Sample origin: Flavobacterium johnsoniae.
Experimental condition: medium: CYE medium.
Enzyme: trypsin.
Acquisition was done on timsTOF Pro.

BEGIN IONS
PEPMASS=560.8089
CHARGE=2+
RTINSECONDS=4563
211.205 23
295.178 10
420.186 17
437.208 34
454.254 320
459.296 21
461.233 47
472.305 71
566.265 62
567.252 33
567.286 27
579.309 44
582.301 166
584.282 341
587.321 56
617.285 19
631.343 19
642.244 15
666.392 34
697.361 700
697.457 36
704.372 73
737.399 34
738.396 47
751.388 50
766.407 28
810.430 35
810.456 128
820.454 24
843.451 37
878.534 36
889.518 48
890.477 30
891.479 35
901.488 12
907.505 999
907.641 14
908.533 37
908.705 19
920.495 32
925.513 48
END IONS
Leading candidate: NVPLIFFDR (prob. 99%)
Calculated monoisotopic mass: 1119.6077 Da; Backbone bonds with an ion: 5 of 8; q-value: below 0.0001; Neutral mass: 1119.603 Da
Peak labels: 437.208 [y3+]; 584.282 [y4+]; 697.361 [y5+]; 810.456 [y6+]; 907.505 [y7+]; 454.254 [y7++]; 420.186 [y3-NH3+]; 566.265 [y4-H2O+]; 567.252 [y4-NH3+]; 890.477 [y7-NH3+]; 666.392 [b6-H2O+]